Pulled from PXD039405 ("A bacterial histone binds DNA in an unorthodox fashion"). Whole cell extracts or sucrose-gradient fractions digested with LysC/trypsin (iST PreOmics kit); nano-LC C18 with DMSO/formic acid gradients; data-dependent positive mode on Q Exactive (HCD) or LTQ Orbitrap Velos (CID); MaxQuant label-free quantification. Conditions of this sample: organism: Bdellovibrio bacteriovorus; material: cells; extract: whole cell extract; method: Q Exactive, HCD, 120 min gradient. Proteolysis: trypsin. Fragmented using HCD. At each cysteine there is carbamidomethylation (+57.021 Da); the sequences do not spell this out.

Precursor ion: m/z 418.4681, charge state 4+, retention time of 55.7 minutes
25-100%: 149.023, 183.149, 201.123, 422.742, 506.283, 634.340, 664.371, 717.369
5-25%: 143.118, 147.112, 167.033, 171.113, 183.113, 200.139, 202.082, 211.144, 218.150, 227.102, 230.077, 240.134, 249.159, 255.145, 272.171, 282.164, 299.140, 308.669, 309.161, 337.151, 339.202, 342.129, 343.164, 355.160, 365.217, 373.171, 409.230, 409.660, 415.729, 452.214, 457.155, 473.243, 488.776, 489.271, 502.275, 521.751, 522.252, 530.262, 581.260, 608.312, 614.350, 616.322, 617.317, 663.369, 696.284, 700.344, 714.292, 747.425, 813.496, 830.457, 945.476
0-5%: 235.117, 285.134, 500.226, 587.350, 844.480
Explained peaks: b4-NH3++ 227.102 | b2-H2O+ 240.134 | y2-NH3+ 255.145 | y2+ 272.171 | y7+++ 282.164 | y5-NH3++ 309.161 | internal-PLQ 339.202 | internal-DPE 342.129 | b3-H2O+ 355.160 | b3+ 373.171 | y3+ 409.230 | y7++ 422.742 | b4-H2O+ 452.214 | internal-DPED 457.155 | y4+ 506.283 | b5-H2O+ 581.260 | y5-NH3+ 617.317 | y5+ 634.340 | b6-H2O+ 696.284 | b12++ 700.344 | b6+ 714.292 | y6+ 747.425 | y7+ 844.480
Peptide: EKDPEDIPLQPHPR
Reliability: very high
Also possible: none
Molecular formula: C73H115N21O24; Monoisotopic mass: 1669.8424 Da; Error: +0.5 ppm; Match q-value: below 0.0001; From protein: TIGR03545 family protein (B9G79_04545, A0A1Z3N5Z5); Precursor neutral mass: 1669.843 Da